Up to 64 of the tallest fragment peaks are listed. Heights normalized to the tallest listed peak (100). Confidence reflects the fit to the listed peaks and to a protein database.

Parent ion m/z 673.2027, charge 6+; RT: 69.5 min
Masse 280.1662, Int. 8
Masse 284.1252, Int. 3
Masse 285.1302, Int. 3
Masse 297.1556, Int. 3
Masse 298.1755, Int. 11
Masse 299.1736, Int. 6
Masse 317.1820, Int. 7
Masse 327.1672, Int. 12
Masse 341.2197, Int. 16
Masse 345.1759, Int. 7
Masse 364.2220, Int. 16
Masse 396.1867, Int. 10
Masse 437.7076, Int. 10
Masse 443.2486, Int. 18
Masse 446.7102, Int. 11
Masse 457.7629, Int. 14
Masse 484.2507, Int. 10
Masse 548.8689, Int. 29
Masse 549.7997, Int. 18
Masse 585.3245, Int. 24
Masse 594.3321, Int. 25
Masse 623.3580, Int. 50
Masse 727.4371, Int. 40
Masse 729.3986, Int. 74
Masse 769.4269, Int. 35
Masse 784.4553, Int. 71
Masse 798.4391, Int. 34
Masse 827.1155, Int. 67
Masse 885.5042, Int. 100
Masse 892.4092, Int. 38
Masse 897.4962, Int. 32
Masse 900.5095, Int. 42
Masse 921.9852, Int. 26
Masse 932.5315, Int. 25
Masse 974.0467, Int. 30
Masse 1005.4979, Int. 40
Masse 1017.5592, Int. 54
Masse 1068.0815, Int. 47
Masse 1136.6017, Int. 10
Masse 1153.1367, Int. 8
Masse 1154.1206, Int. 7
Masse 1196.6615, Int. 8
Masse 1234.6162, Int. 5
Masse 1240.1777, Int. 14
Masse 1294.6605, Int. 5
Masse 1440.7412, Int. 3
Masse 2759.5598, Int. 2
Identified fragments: 623.3580 = y11^2 | 729.3986 = y13^2 +PD | 900.5095 = y16^2 +TLK | 974.0467 = y17^2 +F | 1017.5592 = y18^2 +S | 1068.0815 = y19^2 +T | 1153.1367 = y21^2 +GL | 1196.6615 = y22^2 +S | 1240.1777 = y23^2 +S | 827.1155 = y23^3 | 932.5315 = b9 | 594.3321 = b12^2 +PSA | 457.7629 = b9-H2O^2 | 585.3245 = b12-H2O^2 | 769.4269 = b16-H2O^2 | 280.1662 = int. SPL-H2O | 298.1755 = int. SPL | 327.1672 = int. PSAA | 345.1759 = int. LSSG
Peptide: QAKLPHASVPSAASPLSSGLTSFTLKPDGTRVLPNFVSR
Probability correct: 0.90
Precursor mass error: -0.6 ppm; Matched intensity: 49%; Bonds covered: 11 of 38; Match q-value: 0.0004; From protein: Sal-like protein 4 (Sall4, Q8BX22); Protein's organism: Mus musculus; Measured neutral mass: 4033.173 Da; Order not shown by the fragments: Q1-V9, P10-A12, A13-L16, G19-L20, T24-K26, P27-D28, G29-R39

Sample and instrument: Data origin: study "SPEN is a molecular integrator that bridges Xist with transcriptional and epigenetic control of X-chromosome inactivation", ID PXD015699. This sample is of Mus musculus origin. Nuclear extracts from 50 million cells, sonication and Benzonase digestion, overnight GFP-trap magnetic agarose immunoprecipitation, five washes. Recorded for this sample: material: nuclear extract; extract: GFP-trap immunoprecipitate. Protein cleavage by trypsin. Run on Q Exactive HF-X, fragmented with HCD.